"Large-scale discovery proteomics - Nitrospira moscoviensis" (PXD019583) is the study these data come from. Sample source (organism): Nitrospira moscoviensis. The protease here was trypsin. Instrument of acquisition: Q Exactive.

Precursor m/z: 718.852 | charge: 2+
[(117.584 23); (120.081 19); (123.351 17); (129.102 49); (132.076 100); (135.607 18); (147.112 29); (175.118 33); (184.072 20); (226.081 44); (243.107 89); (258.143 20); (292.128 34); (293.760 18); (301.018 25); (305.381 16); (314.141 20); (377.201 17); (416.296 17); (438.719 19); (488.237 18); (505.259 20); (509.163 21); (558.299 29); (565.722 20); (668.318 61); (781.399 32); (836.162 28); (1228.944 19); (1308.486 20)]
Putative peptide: NQADNLIYQTEK - high, 99%
Monoisotopic mass: 1435.6943 Da
Share of listed intensity explained: 45%
Bond coverage: 7 of 11
Protein match: Chaperone protein DnaK (dnaK, A0A0K2GDF1)
Species: Nitrospira moscoviensis
Precursor neutral mass: 1435.689 Da
What each peak is: [(129.102, "y1-H2O"), (147.112, "y1"), (226.081, "b2-NH3"), (243.107, "b2"), (258.143, "y2-H2O"), (314.141, "b3"), (377.201, "y3"), (488.237, "y4-NH3"), (505.259, "y4"), (668.318, "y5"), (781.399, "y6")]